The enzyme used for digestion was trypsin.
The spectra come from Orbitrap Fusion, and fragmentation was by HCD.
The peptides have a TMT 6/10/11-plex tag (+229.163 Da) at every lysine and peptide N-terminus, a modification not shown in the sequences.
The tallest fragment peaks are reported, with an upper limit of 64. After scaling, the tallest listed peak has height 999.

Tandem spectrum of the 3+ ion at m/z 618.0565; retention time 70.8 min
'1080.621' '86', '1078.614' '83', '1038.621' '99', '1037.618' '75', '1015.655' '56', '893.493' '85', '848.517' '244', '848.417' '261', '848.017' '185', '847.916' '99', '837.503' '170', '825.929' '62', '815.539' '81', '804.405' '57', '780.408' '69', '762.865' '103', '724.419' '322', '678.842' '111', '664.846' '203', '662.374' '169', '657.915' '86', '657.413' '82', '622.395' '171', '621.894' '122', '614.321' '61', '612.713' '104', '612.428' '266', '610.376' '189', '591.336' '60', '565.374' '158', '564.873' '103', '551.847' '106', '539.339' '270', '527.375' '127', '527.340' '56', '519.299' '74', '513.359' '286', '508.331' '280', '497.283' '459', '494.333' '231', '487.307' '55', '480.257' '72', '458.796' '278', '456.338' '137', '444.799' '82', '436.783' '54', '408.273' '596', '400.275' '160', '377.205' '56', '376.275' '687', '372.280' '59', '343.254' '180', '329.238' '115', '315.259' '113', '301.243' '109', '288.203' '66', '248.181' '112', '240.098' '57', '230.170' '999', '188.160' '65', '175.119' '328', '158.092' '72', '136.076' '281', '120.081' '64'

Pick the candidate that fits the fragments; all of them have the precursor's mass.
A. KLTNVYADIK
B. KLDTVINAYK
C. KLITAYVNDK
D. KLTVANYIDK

Answer: B (KLDTVINAYK). Matched b and y ions by option: 1 for A, 14 for B, 1 for C and 1 for D.

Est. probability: 0.99
Labelled peaks:
ion	m/z
intact tag	230.170
y1	376.275
b3++	408.273
y4	724.419
imm. Y	136.076
b5++	508.331
b4++	458.796
y2	539.339
y3	610.376
b7++ iso1	622.395
y5	837.503
b7++	621.894
b6++	564.873
b8++ iso1	657.915
b8++	657.413
b3	815.539
y7	1037.618
b5	1015.655